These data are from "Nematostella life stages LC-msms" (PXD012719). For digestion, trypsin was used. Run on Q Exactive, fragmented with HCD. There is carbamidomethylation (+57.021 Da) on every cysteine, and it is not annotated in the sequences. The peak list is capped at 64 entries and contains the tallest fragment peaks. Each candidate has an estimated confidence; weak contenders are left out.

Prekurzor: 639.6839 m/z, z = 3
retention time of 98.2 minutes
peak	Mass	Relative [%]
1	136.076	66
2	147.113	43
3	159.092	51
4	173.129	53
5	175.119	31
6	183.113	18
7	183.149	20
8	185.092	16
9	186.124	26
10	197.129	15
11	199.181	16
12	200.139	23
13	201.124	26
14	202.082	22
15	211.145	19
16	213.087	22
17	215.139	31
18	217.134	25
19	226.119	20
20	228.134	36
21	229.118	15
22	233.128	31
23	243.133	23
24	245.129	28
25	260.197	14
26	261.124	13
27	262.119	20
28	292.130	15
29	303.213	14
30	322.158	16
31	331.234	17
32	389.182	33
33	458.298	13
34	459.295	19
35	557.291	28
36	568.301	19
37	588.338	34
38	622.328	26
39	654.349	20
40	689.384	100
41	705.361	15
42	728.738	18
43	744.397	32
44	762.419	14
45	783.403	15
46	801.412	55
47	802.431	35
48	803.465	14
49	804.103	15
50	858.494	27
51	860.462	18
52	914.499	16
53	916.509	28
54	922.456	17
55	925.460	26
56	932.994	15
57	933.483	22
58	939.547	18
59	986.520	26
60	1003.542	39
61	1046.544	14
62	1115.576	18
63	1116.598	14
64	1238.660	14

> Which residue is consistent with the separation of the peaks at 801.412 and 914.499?
The peaks are 113.087 apart, matching leucine or isoleucine (L/I) with residue mass 113.084.

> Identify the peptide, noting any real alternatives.
GKIEEPFLSNLTEQALK, probability 99%

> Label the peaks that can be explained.
147.113	y1
186.124	b2
260.197	y2
331.234	y3
459.295	y4
557.291	b5
588.338	y5
654.349	b6
689.384	y6
783.403	b7-H2O
801.412	b7
914.499	b8
916.509	y8
986.520	y9-NH3
1003.542	y9
1115.576	b10

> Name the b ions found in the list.
b2, b5, b6, b7, b8 and b10.

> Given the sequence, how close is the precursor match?
A theoretical m/z of 639.6824 puts the error at +2.3 ppm.

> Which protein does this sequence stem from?
LanC-like protein 2 (NEMVEDRAFT_v1g184757, A7S296), residues 26 to 42.

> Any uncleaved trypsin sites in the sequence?
After K2; 1 in total.